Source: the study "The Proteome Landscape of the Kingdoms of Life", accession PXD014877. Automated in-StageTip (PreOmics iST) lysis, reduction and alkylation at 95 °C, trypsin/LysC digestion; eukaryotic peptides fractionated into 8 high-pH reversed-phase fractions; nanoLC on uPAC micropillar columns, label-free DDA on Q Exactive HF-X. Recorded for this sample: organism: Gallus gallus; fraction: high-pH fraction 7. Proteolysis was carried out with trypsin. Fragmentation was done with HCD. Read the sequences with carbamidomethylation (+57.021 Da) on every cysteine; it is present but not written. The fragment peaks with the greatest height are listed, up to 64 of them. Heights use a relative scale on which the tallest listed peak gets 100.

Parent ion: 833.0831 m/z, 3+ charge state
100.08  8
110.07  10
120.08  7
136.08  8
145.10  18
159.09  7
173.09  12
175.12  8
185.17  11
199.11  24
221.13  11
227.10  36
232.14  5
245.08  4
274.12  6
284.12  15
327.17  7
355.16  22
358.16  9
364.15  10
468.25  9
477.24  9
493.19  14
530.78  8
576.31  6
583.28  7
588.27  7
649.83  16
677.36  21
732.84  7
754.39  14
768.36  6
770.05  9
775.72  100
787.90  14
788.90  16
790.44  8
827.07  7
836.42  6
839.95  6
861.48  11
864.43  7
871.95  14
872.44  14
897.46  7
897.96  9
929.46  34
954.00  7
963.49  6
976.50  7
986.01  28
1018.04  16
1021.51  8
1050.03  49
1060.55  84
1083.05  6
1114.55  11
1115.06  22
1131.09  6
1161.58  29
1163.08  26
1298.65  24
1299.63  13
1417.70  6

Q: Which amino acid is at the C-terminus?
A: R, that is, arginine.

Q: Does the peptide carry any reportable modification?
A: Yes; oxidation on M10.

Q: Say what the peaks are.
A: y23^3 (775.72) | y21^2 (1050.03) | y18^2 (929.46) | y12 (1161.58) | y19^2 (986.01) | y23^2 (1163.08) | y13 (1298.65) | y22^2 M+1 (1115.06) | int. PEGA (355.16) | y7 (677.36) | a2 (145.10) | y13^2 (649.83) | y21-CH4SO^2 (1018.04) | int. PEG (284.12) | y17^2 (871.95) | y15-NH3^2 (754.39) | b2 (173.09) | y22^2 (1114.55) | y9 (861.48) | imm H (110.07) | y5 (477.24) | int. PEGAI (468.25) | y18-CH4SO^2 M+1 (897.96) | y20^2 (1021.51) | y1 (175.12) | y8 (790.44) | y19-CH4SO^2 (954.00) | int. PEGAID (583.28) | precursor-H2O^3 (827.07) | y10 (976.50) | y18-CH4SO^2 (897.46) | y16^2 (836.42) | y6 (576.31) | y17-CH4SO^2 (839.95) | y23-CH4SO^2 (1131.09) | y2 (232.14)

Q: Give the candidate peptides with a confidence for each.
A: ATPEGAIDAM[Oxidation]LIHGQDAITVSSAGR
Estimated probability: 0.99
Next best: -
Another precursor seems to contribute: TFDELPVNAQNYVR [z=2] - b3 (364.15) | b4 (493.19) | y7 (864.43) | y9 (1060.55)